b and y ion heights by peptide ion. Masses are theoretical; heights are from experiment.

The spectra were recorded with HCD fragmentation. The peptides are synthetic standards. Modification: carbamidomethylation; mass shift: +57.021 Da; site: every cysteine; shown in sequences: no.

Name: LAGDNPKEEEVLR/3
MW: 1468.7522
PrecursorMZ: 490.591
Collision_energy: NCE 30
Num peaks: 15
175.119 5 y1
185.128 10 b2
242.150 2 b3
288.203 4 y2
357.177 4 b4
387.271 5 y3
500.277 6 y8++
516.314 7 y4
557.299 100 y9++
614.812 4 y10++
643.323 3 y11++
645.357 10 y5
678.841 11 y12++
774.399 16 y6
1113.590 2 y9

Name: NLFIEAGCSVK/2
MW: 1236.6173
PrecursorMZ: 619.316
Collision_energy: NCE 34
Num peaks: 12
147.113 12 y1
228.134 70 b2
246.181 7 y2
333.213 18 y3
375.203 88 b3
488.287 2 b4
493.244 14 y4
550.265 41 y5
621.302 63 y6
750.345 98 y7
863.429 94 y8
1010.498 100 y9

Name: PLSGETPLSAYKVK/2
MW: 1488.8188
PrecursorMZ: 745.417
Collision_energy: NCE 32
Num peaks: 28
147.113 11 y1
211.144 58 b2
246.181 15 y2
298.176 25 b3
355.198 8 b4
374.276 13 y3
453.276 4 y8++
484.240 21 b5
503.800 4 y9++
537.340 13 y4
585.288 22 b6
596.832 1 y11++
608.377 8 y5
640.348 18 y12++
672.364 7 b13++
695.409 16 y6
696.890 10 y13++
795.425 4 b8
808.493 5 y7
905.545 84 y8
953.494 6 b10
1006.593 38 y9
1116.557 9 b11
1135.636 8 y10
1192.657 26 y11
1244.652 5 b12
1279.689 100 y12
1392.773 13 y13

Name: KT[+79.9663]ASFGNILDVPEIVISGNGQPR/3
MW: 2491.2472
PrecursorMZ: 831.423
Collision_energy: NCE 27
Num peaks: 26
272.172 31 y2
400.230 4 y3
414.720 6 y8++
457.252 11 y4
564.260 26 b10++
571.295 17 y5
613.794 9 b11++
628.316 72 y6
633.844 65 y12++
715.348 100 y7
726.842 23 b13++
783.384 38 b14++
786.318 7 b7
828.432 78 y8
832.918 29 b15++
889.460 6 b16++
899.402 17 b8
927.501 49 y9
932.976 9 b17++
1012.486 9 b9
1040.585 17 y10
1127.513 27 b10
1169.627 10 y11
1226.582 62 b11
1266.680 64 y12
1452.677 11 b13

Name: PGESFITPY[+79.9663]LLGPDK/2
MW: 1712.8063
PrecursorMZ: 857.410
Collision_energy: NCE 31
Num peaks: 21
147.113 4 y1
155.081 16 b2
284.124 50 b3
359.193 11 y3
371.156 25 b4
416.214 38 y4
491.736 2 y8++
518.225 30 b5
529.298 17 y5
542.260 2 y9++
631.309 19 b6
642.382 8 y6
732.356 13 b7
885.412 4 y7
982.465 82 y8
1083.512 100 y9
1196.596 32 y10
1298.607 1 b11
1343.665 13 y11
1430.697 11 y12
1616.761 3 y14

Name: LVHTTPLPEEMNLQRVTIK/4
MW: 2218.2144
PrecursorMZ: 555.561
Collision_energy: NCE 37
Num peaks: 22
147.113 64 y1
260.197 19 y2
276.661 7 b5++
325.187 44 b6++
350.219 36 b3
361.245 11 y3
451.266 16 b4
460.313 7 y4
486.598 30 y12+++
551.824 18 y9++
552.314 60 b5
616.345 30 y10++
649.367 15 b6
680.866 36 y11++
729.393 100 y12++
744.473 28 y6
762.451 16 b7
857.557 18 y7
971.600 22 y8
1102.640 28 y9
1231.683 30 y10
1360.725 8 y11

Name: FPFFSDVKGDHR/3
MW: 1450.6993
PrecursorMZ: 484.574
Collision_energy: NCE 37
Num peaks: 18
175.119 22 y1
245.128 25 b2
306.664 11 y5++
312.178 100 y2
356.198 9 y6++
392.197 6 b3
413.712 2 y7++
427.205 2 y3
457.228 5 y8++
484.226 33 y4
530.762 8 y9++
604.296 6 y10++
612.321 16 y5
711.390 9 y6
741.324 1 b6
826.417 4 y7
913.449 12 y8
1060.517 4 y9

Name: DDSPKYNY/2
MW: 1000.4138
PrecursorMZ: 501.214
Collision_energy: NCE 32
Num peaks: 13
182.081 83 y1
231.061 100 b2
296.124 5 y2
318.093 8 b3
342.671 8 y5++
415.146 2 b4
459.187 8 y3
543.241 4 b5
587.282 14 y4
684.335 49 y5
706.304 21 b6
771.367 22 y6
820.347 15 b7

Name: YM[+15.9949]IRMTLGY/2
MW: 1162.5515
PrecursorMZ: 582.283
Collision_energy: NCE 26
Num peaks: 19
182.081 61 y1
239.103 86 y2
311.106 17 b2
352.187 11 y3
406.693 16 b6++
424.190 4 b3
453.234 2 y4
463.235 9 b7++
491.746 19 b8++
500.751 3 y8++
580.291 7 b4
584.275 2 y5
711.332 8 b5
740.376 16 y6
812.379 38 b6
853.460 50 y7
925.463 100 b7
982.485 66 b8
1000.495 14 y8

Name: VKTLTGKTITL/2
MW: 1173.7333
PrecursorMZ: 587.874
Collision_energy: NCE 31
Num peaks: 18
132.102 11 y1
228.171 100 b2
233.150 67 y2
329.218 23 b3
415.261 2 b8++
442.302 7 b4
471.803 10 b9++
522.327 21 b10++
538.340 50 y10++
543.350 9 b5
575.376 6 y5
632.398 24 y6
728.466 4 b7
733.445 37 y7
829.514 8 b8
846.529 28 y8
942.598 16 b9
947.577 86 y9

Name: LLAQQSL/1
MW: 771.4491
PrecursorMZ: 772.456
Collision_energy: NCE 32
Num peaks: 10
132.102 21 y1
219.134 29 y2
227.175 100 b2
298.213 40 b3
347.193 46 y3
426.271 37 b4
475.251 8 y4
546.288 7 y5
554.330 21 b5
641.362 7 b6